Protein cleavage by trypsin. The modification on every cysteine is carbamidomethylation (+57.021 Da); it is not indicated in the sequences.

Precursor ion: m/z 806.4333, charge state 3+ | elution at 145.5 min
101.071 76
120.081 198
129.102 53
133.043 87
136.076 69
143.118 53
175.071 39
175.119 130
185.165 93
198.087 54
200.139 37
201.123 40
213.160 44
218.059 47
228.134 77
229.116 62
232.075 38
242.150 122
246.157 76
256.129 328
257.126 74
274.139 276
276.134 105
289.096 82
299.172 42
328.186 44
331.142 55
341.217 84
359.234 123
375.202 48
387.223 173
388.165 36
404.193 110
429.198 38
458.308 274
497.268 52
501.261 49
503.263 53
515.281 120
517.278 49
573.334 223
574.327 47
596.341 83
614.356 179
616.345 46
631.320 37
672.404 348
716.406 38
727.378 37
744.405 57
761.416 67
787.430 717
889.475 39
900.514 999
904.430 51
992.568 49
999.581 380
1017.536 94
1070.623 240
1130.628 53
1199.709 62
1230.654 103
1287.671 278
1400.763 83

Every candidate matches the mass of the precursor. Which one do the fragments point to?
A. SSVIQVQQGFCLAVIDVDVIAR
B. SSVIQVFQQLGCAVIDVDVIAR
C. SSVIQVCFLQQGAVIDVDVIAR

Candidate B, SSVIQVFQQLGCAVIDVDVIAR. How many b and y ions does each candidate match? 15 for A, 21 for B and 15 for C.

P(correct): 99%
Fragment ions: 101.071 -> Imm-Q; 120.081 -> Imm-F; 133.043 -> Imm-C(cam); 175.071 -> b2; 175.119 -> y1; 185.165 -> VI-CO internal; 200.139 -> QV-CO internal; 213.160 -> VI internal; 218.059 -> GC internal; 228.134 -> QV internal; 232.075 -> CA internal; 242.150 -> IQ internal; 246.157 -> y2; 256.129 -> b3-H2O; 257.126 -> QQ internal; 274.139 -> b3; 276.134 -> FQ internal; 289.096 -> GCA internal; 299.172 -> QLG internal; 328.186 -> VID internal; 331.142 -> LGC internal; 341.217 -> VIQ internal; 375.202 -> QVF internal; 387.223 -> b4; 388.165 -> GCAV internal; 404.193 -> FQQ internal; 429.198 -> DVDV internal; 458.308 -> y4; 497.268 -> b5-H2O; 503.263 -> QVFQ internal; 515.281 -> b5; 517.278 -> FQQL internal; 573.334 -> y5; 596.341 -> b6-H2O; 614.356 -> b6; 672.404 -> y6; 761.416 -> b7; 787.430 -> y7; 889.475 -> b8; 900.514 -> y8; 999.581 -> y9; 1017.536 -> b9; 1070.623 -> y10; 1130.628 -> b10; 1230.654 -> y11; 1287.671 -> y12; 1400.763 -> y13